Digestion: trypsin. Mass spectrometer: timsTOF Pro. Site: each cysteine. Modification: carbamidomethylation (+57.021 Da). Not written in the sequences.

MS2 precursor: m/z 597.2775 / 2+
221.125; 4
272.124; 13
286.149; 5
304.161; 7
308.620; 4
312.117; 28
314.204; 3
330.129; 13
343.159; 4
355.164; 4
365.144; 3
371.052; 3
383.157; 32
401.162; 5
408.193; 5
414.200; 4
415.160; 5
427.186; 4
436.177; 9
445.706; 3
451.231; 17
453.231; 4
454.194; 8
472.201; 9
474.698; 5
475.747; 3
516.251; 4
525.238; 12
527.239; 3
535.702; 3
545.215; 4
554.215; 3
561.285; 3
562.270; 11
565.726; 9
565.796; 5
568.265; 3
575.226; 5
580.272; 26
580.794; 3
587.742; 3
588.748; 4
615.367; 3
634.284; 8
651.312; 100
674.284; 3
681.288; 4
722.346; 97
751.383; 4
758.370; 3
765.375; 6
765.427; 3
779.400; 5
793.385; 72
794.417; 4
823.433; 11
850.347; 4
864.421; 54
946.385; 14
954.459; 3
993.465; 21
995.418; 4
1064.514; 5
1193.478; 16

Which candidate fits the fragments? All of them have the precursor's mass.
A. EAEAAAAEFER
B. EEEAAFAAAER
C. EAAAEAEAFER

Choice A (EAEAAAAEFER). How many b and y ions does each candidate match? 12 for A, 2 for B and 9 for C.

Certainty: 0.99
Peak identities:
| m/z | ion |
|---|---|
| 272.12 | internal AEA |
| 286.15 | y2-H2O |
| 304.16 | y2 |
| 312.12 | b3-H2O |
| 330.13 | b3 |
| 343.16 | internal AEAA |
| 383.16 | b4-H2O |
| 401.16 | b4 |
| 451.23 | y3 |
| 454.19 | b5-H2O |
| 472.20 | b5 |
| 525.24 | b6-H2O |
| 580.27 | y4 |
| 634.28 | y5-NH3 |
| 651.31 | y5 |
| 722.35 | y6 |
| 793.39 | y7 |
| 864.42 | y8 |
| 993.47 | y9 |
| 1064.51 | y10 |